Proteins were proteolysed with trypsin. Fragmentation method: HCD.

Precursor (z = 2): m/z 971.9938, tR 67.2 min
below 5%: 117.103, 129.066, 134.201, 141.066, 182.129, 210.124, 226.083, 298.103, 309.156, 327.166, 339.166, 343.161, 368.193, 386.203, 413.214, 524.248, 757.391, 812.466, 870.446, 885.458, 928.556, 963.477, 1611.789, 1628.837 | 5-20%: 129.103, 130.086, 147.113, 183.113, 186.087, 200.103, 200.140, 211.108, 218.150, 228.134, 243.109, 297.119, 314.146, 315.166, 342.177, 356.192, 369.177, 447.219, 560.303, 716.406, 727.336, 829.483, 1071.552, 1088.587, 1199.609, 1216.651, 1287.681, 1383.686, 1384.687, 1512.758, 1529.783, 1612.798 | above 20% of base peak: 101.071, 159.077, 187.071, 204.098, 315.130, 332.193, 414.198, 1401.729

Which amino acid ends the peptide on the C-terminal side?
Lysine, K.

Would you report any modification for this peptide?
Yes. Modification list: carbamidomethylation on C9.

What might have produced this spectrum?
DAQVQNAQC(cam)VLRIDNAK (confidence 99%)

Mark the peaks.
  101.071 immonium Q
  129.103 y1-H2O
  130.086 y1-NH3
  147.113 y1
  159.077 a2
  186.087 internal NA
  187.071 b2
  200.103 internal AQ
  200.140 y2-H2O
  218.150 y2
  228.134 internal QV
  243.109 internal QN
  297.119 b3-H2O
  298.103 b3-NH3
  314.146 internal QNA
  315.130 b3
  315.166 y3-NH3
  332.193 y3
  342.177 internal VQN
  343.161 internal IDN
  356.192 internal QVQ
  386.203 a4
  413.214 internal VQNA
  414.198 b4
  447.219 y4
  524.248 b5-H2O
  560.303 y5
  716.406 y6
  727.336 b7
  812.466 y7-NH3
  829.483 y7
  870.446 y15-NH3^2
  928.556 y8
  963.477 parent-NH3^2
  1071.552 y9-NH3
  1088.587 y9
  1199.609 y10-NH3
  1216.651 y10
  1287.681 y11
  1383.686 b12
  1384.687 y12-NH3
  1401.729 y12
  1512.758 y13-NH3
  1529.783 y13
  1611.789 b14
  1612.798 b14 iso1

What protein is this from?
Keratin, type I cytoskeletal 20 (Krt20, Q9D312), residues 140 to 156.

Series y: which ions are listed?
y1, y2, y3, y4, y5, y6, y7, y8, y9, y10, y11, y12 and y13.

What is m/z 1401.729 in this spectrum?
The signal at m/z 1401.729 corresponds to y12, namely the last 12 residues (NAQCVLRIDNAK), charge 1+.